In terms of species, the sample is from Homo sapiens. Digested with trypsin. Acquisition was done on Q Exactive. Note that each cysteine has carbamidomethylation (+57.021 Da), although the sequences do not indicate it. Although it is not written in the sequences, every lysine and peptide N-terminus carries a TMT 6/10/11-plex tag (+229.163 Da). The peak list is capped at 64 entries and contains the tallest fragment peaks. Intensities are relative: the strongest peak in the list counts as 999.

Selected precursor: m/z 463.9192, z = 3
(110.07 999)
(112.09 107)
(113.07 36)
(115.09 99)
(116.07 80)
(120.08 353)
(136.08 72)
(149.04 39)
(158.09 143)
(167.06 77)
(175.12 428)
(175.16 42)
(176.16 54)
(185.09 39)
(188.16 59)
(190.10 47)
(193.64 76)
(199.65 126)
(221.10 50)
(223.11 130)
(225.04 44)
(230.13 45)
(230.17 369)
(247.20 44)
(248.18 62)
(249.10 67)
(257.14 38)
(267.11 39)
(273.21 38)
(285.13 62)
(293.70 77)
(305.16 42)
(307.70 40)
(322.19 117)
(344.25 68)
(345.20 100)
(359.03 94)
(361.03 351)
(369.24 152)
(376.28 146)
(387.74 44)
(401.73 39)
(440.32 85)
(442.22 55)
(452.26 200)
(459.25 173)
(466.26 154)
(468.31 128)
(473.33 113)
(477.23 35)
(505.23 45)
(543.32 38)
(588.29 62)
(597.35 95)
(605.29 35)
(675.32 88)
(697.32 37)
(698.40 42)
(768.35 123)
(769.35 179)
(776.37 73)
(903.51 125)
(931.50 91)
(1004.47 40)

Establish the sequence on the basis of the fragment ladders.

Precursor m/z 463.9192 at 3+ works out to 1388.736 Da neutral mass.

Beginning at water plus a proton (19.018), read the y ions from the C-terminus:
y1 175.12: +156.10 = R
y2 322.19: +147.07 = F
y3 459.25: +137.06 = H
y4 588.29: +129.04 = E
y5 675.32: +87.03 = S
y6 776.37: +101.05 = T
y8 1004.47: +228.10 = tentatively D + L/I, or E + V, or M + P, or N + N, order unknown
Beyond the last y ion, up to the whole peptide (MH+): 385.27 = R with the terminal +229.16

Putting the steps together: R[gap 228.10]TSEHFR. This is not a full sequence.

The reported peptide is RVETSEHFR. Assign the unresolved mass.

The gap of 228.10 is VE, calculated 228.111.
Calculated mass 1388.736 Da; observed 1388.736 Da.

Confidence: 0.99
Peak annotations: 110.07 imm. H, 175.12 y1, 230.17 tag ion, 120.08 imm. F, 459.25 y3, 466.26 b6^2, 158.09 y1-NH3, 468.31 b2-NH3, 903.51 a6, 322.19 y2, 112.09 imm. R-NH3, 597.35 b3-NH3, 931.50 b6, 675.32 y5, 193.64 b1^2, 776.37 y6, 249.10 internal EH-H2O, 285.13 internal HF, 588.29 y4, 442.22 y3-NH3, 230.13 y3^2, 698.40 b4-NH3, 305.16 y2-NH3, 1004.47 y8, 307.70 b3^2, 401.73 b5^2, 267.11 internal EH, 257.14 internal HF-CO